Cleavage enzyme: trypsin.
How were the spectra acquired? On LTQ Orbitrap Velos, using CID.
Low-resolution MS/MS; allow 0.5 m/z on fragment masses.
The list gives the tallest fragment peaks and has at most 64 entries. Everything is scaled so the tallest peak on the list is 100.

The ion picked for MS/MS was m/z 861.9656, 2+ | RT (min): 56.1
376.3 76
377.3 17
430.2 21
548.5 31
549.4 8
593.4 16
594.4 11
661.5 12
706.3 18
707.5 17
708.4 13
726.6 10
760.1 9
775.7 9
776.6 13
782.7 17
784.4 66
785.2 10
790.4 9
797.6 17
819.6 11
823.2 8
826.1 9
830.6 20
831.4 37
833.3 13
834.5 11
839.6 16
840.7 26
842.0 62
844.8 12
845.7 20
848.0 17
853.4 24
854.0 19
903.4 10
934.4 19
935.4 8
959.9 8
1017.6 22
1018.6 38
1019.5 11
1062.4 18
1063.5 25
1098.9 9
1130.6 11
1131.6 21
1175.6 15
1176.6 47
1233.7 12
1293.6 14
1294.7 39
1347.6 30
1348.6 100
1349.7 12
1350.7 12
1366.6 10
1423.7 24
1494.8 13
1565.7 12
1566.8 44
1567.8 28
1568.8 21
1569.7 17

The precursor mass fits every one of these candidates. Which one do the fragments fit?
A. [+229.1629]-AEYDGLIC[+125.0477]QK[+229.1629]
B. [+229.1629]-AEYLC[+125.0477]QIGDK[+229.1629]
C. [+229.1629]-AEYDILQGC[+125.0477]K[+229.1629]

(B)
Ion matches (b and y): 8 for A, 13 for B and 10 for C.

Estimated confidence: 0.99
Peak annotations: y1 at 376.3, y3 at 548.5, b9 at 1347.6, y6 at 1017.6, b2 at 430.2, b5 at 934.4, b6 at 1062.4, b4 at 706.3, y1 isotope at 377.3, b3 at 593.4, b7 at 1175.6, y8 at 1293.6, y4 at 661.5, y7 at 1130.6, b5 isotope at 935.4, y3 isotope at 549.4